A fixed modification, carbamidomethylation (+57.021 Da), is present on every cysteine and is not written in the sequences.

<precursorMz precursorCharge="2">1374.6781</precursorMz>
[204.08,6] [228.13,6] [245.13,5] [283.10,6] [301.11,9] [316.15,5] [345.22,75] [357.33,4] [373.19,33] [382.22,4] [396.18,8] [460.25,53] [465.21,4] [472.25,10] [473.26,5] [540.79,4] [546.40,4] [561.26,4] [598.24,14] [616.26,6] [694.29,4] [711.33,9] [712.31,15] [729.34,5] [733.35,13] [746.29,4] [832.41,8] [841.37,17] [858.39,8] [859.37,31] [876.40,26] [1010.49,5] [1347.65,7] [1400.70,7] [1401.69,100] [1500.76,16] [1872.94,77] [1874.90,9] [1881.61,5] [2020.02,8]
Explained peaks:
- 345.22: y3
- 460.25: y4
- 733.35: y7
- 832.41: y8
- 1401.69: y14
- 1500.76: y15
- 1872.94: y18
- 2020.02: y19
- 1010.49: y19 2+
- 301.11: b3
- 616.26: b6
- 729.34: b7
- 876.40: b8
- 1347.65: b12
- 283.10: b3-H2O
- 396.18: b4-H2O
- 598.24: b6-H2O
- 711.33: b7-H2O
- 712.31: b7-NH3
- 858.39: b8-H2O
- 859.37: b8-NH3
- 228.13: internal NL
- 245.13: internal FP
- 316.15: internal LSD
- 373.19: internal PFQ
- 472.25: internal PFQV
Rank 1: EGNLSDLFPFQVPGTTNVVSADN[Deamidated]GIR, probable
Calculated mass: 2747.3402 Da; Precursor error: +0.5 ppm; Intensity explained: 87%; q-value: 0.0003; Source protein: acetyl-CoA C-acyltransferase (TRIADDRAFT_50073, B3RSZ4); Position in protein: 208-233; Neutral mass: 2747.342 Da

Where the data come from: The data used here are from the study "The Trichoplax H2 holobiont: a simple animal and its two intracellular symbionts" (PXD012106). The sample derives from Trichoplax sp. H2. Sample details: material: whole animals. Enzymatic digestion was performed using trypsin. Instrument: Q Exactive; fragmentation: HCD.